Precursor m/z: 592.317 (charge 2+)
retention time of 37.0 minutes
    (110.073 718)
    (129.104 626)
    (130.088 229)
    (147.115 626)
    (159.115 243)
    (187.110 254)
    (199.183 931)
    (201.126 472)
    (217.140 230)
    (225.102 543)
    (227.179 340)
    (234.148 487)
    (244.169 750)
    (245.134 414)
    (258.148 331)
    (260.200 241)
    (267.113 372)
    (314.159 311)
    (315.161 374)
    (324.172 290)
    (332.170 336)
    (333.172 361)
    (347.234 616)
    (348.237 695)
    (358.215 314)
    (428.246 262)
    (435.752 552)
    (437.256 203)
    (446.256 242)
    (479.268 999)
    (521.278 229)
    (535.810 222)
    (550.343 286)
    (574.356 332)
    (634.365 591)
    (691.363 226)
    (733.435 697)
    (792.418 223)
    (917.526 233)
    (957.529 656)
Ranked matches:
#1 HEIIANMVEK [about even, 60%]
Precursor neutral mass: 1182.619 Da
Labelled peaks:
    (110.073 718) = imm H
    (129.104 626) = unknown
    (130.088 229) = y1-NH3
    (147.115 626) = y1
    (159.115 243) = unknown
    (187.110 254) = unknown
    (199.183 931) = unknown
    (201.126 472) = unknown
    (217.140 230) = unknown
    (225.102 543) = unknown
    (227.179 340) = unknown
    (234.148 487) = unknown
    (244.169 750) = unknown
    (245.134 414) = unknown
    (258.148 331) = y2-H2O
    (260.200 241) = unknown
    (267.113 372) = b2
    (314.159 311) = unknown
    (315.161 374) = unknown
    (324.172 290) = unknown
    (332.170 336) = unknown
    (333.172 361) = unknown
    (347.234 616) = unknown
    (348.237 695) = unknown
    (358.215 314) = unknown
    (428.246 262) = unknown
    (435.752 552) = unknown
    (437.256 203) = unknown
    (446.256 242) = unknown
    (479.268 999) = unknown
    (521.278 229) = unknown
    (535.810 222) = unknown
    (550.343 286) = unknown
    (574.356 332) = unknown
    (634.365 591) = unknown
    (691.363 226) = unknown
    (733.435 697) = unknown
    (792.418 223) = unknown
    (917.526 233) = y8
    (957.529 656) = unknown

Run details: Recorded for this sample: material: bacterial cells; medium: meat simulation medium; time: exponential growth phase. Protease for the digest: trypsin. Instrument: Q Exactive HF-X; fragmentation: HCD.